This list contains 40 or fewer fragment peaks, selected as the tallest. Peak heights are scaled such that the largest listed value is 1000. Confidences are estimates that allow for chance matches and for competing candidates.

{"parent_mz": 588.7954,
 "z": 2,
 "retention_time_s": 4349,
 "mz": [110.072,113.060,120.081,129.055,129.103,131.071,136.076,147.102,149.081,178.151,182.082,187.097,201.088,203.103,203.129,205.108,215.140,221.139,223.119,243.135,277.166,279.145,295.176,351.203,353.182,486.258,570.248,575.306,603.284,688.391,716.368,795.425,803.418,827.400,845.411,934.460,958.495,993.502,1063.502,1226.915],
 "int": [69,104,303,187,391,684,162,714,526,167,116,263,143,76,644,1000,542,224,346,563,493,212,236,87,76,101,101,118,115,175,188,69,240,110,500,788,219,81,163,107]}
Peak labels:
201.088  y2-H2O
215.140  a2
243.135  b2
486.258  int(KDLE)
575.306  y5
688.391  y6
803.418  y7
827.400  b7-H2O
845.411  b7
934.460  y8
958.495  b8
1063.502  y9
Peptide call: LEMDLKDLEA
Reliability: 99%
Mods: none
Molecular formula: C50H85N11O19S
Calculated mass: 1175.5744 Da
Precursor error: +1.6 ppm
Share of listed intensity explained: 32%
Bonds covered: 7 of 9
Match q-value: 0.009
Protein: Myosin-9 (MYH9, P35579)
Position in protein: 1615-1624
Neutral mass: 1175.576 Da
Order taken from the database: K6-D7, E9-A10

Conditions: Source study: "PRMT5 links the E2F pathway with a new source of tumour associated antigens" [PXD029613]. This one is from Homo sapiens. The peptides were measured without protease digestion. Analysis was carried out on Orbitrap Fusion Lumos.